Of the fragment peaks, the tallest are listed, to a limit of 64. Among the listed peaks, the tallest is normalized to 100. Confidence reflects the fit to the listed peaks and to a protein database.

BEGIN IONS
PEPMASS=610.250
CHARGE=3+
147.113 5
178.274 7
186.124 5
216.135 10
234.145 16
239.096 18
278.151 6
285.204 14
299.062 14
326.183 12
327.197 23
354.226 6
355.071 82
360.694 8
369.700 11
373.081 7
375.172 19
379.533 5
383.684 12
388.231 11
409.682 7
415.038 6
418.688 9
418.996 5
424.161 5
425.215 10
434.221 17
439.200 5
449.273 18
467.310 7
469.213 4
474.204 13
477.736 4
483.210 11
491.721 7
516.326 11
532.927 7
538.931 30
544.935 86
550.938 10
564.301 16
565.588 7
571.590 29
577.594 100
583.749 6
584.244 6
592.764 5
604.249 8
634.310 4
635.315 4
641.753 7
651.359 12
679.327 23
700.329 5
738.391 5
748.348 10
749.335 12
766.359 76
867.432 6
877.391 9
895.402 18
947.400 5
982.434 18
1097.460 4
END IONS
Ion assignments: p-H3PO4^3+ = 577.594, y7 = 766.359, y6 = 679.327, b6-H3PO4^2+ = 375.172, y4 = 449.273, y9 = 982.434, y8 = 895.402, y5 = 564.301, y2 = 234.145, b2 = 285.204, y7^2+ = 383.684, b6-H3PO4 = 749.335, b8-H3PO4^2+ = 483.210, y2-H2O = 216.135, y7-H2O = 748.348, b7-H3PO4^2+ = 418.688, y8-H2O = 877.391, p-H2O^3+ = 604.249, b11-H3PO4^2+ = 641.753, b4-H3PO4 = 467.310, y9^2+ = 491.721, b10-H3PO4^2+ = 584.244, b3-H3PO4 = 354.226, y11-H3PO4^2+ = 583.749, y1 = 147.113, b6^2+ = 424.161, y8-H2O^2+ = 439.200, y10 = 1097.460, b5-H3PO4 = 634.310
Match: RKS[Phospho]LS[Phospho]DSESDDSKSK
Posterior probability: 0.99
Molecular formula: C65H115N21O36P2 | Intensity explained: 48% | Precursor neutral mass: 1827.728 Da | Stretches of unproven order: R1-K2, S3-S5, S12-K13

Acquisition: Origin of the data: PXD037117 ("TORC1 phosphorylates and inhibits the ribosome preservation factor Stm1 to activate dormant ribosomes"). Species in the dataset: Saccharomyces cerevisiae and Homo sapiens. Conditions of this sample: extract: phosphopeptides (Fe(III)-IMAC enrichment). MS instrument: Orbitrap Fusion Lumos.